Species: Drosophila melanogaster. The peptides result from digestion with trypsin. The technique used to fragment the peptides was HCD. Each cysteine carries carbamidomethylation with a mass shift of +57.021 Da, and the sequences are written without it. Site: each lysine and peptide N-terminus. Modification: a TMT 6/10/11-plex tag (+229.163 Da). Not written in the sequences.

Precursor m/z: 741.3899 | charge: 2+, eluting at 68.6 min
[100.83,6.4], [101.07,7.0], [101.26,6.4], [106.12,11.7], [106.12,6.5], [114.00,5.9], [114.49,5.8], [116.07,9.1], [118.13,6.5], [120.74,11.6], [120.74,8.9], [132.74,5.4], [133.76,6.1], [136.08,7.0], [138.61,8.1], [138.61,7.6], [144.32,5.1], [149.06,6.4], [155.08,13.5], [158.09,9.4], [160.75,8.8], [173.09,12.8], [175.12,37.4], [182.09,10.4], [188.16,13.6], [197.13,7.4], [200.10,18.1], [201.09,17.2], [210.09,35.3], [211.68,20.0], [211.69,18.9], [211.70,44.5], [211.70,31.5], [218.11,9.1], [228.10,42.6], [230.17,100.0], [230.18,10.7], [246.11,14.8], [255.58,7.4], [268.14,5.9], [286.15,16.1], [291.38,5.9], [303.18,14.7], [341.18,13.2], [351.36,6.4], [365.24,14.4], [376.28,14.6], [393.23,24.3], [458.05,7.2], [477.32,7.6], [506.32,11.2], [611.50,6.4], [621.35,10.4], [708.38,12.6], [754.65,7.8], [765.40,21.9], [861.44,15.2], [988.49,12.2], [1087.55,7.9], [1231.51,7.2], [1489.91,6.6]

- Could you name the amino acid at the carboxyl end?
  R = arginine.

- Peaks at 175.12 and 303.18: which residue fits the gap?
  The spacing of 128.06 matches glutamine (Q), whose residue mass is 128.06.

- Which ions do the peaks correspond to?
  - immonium Q, 101.07
- immonium Y, 136.08
- y1-NH3+, 158.09
- y1+, 175.12
- whole tag, 230.17
- y2-NH3+, 286.15
- y2+, 303.18
- a1+, 365.24
- b1+, 393.23
- b2+, 506.32
- b3+, 621.35
- b4+, 708.38
- b5+, 765.40
- y8+, 861.44

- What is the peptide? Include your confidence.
  YLDSGLTAEQR
Estimated confidence: 99%
Alternatives: none found

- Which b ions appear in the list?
  b1, b2, b3, b4 and b5.

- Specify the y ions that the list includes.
  y1, y2 and y8.

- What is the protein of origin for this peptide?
  Failed axon connections (fax, Q95RI5), residues 181 to 191; number of other genes with the same peptide: 1.

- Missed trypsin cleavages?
  There are none.